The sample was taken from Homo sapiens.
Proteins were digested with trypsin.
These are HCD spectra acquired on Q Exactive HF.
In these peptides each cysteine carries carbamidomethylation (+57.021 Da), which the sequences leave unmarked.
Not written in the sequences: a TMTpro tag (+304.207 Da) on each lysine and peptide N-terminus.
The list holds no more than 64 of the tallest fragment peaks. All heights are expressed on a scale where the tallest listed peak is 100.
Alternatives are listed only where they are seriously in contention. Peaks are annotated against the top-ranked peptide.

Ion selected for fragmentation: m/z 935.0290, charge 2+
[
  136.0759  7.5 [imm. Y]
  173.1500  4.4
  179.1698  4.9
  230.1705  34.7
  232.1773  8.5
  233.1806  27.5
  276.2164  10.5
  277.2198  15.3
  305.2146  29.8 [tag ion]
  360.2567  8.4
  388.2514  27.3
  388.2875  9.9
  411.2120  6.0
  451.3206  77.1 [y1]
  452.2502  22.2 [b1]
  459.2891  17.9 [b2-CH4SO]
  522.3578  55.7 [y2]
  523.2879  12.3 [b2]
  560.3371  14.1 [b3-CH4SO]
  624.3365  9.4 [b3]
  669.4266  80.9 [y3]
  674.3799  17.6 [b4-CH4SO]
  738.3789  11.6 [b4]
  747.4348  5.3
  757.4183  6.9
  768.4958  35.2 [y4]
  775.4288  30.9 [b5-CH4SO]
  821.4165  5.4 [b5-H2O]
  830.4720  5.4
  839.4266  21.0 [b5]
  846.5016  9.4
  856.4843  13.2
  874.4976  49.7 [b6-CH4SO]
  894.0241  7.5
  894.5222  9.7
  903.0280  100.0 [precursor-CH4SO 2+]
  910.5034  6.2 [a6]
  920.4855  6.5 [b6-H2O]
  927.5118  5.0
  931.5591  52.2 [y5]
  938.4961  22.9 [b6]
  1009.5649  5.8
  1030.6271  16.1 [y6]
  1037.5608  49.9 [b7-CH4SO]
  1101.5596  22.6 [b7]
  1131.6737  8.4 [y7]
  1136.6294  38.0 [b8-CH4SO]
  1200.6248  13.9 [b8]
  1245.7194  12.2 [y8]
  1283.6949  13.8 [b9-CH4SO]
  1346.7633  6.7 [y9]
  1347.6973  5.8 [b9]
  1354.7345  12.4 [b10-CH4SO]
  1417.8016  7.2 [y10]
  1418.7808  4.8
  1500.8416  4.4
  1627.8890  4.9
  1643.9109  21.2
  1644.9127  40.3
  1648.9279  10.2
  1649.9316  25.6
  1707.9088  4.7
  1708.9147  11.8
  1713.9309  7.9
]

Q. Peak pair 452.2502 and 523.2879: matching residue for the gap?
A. Here the gap is 71.0377, a match for alanine (A) with its residue mass of 71.0371.

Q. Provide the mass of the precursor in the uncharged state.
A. 1868.043 Da, calculated as (m/z − 1.00728) × 2.

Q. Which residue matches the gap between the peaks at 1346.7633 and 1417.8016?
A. Between the peaks lies a gap of 71.0383, matching alanine (A), for which the residue mass is 71.0371.

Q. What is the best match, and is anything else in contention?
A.
#1 M[+15.9949]ATNTVYVFAK - near certain

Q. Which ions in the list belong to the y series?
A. y1, y2, y3, y4, y5, y6, y7, y8, y9 and y10.

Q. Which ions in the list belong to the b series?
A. b1, b2, b3, b4, b5, b6, b7, b8 and b9.

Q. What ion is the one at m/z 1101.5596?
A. At m/z 1101.5596: b7, corresponding to the first 7 residues (MATNTVY), charge 1+.